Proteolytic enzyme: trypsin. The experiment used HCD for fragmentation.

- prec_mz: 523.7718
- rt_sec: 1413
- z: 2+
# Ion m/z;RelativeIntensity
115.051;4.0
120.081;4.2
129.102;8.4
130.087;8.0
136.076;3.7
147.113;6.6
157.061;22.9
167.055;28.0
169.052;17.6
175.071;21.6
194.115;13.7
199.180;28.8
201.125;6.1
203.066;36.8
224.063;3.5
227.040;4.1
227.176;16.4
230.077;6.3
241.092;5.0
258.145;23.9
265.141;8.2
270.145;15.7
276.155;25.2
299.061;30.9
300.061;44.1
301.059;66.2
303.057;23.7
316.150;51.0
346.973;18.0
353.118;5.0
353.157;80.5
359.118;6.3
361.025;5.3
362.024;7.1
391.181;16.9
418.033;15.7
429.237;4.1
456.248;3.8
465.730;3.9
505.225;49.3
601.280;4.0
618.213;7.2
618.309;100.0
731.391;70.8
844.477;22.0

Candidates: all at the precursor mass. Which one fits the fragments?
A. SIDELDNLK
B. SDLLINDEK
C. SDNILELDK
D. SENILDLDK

Candidate B, SDLLINDEK. Per candidate, the matched b and y ions number 4 for A, 10 for B, 3 for C and 1 for D.

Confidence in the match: 99%
Assignments:
ion	m/z
y1	147.11
y2	276.16
y3	391.18
y4	505.23
y5	618.31
y6	731.39
y7	844.48
b2	203.07
b3	316.15
b4	429.24
y1-H2O	129.10
y1-NH3	130.09
y2-H2O	258.15
y5-NH3	601.28
a2	175.07
int(LL-CO)	199.18
int(LL)	227.18
int(ND)	230.08
int(NDE)	359.12
int(LIND)	456.25